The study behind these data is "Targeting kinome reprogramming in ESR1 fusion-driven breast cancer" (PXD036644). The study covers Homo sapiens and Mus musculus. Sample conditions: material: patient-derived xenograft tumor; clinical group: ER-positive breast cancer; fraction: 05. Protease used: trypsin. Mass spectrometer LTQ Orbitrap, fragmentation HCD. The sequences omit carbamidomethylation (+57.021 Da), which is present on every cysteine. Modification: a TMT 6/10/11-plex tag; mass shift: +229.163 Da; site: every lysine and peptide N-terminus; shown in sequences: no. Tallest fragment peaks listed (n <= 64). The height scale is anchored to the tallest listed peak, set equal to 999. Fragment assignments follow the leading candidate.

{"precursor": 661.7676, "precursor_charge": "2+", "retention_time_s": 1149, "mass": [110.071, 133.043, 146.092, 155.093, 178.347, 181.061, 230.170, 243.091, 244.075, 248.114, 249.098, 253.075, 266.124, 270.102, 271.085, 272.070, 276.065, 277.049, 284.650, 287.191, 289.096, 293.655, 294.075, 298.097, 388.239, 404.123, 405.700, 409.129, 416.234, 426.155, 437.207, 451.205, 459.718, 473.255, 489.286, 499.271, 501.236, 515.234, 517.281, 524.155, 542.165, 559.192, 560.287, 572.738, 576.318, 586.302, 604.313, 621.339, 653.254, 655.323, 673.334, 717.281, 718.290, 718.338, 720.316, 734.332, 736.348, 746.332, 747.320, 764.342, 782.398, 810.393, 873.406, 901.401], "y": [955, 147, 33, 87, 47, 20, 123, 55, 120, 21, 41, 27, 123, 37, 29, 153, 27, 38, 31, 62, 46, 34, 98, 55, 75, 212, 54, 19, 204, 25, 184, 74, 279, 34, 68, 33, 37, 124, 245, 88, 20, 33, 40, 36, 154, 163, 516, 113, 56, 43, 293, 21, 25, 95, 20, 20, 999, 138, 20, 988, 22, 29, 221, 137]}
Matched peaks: 294.08 = y2, 559.19 = y4, 287.19 = b1, 416.23 = b2, 517.28 = b3, 604.31 = b4, 764.34 = b5, 901.40 = b6, 451.21 = b6²⁺, 515.23 = b7²⁺, 276.07 = y2-H2O, 404.12 = y3-H2O, 542.17 = y4-NH3, 499.27 = b3-H2O, 586.30 = b4-H2O, 746.33 = b5-H2O, 388.24 = a2, 489.29 = a3, 576.32 = a4, 736.35 = a5, 873.41 = a6, 653.25 = prec-NH3²⁺, 266.12 = internal HQ, 270.10 = internal CH-CO, 289.10 = internal QC, 298.10 = internal CH, 426.16 = internal CHQ, 110.07 = immonium H, 133.04 = immonium C(cam), 230.17 = tag ion
Ranking:
  GETSCHQCD (almost certain, 99%)
Modifications: only the fixed ones
Elemental formula: C47[13C]4H80N15[15N]O21S2
Error: -1.8 ppm
Share of listed intensity explained: 74%
Protein match: Endosome/lysosome-associated apoptosis and autophagy regulator 1 (ELAPOR1, Q6UXG2)
Protein positions: 304-312
Neutral mass: 1321.521 Da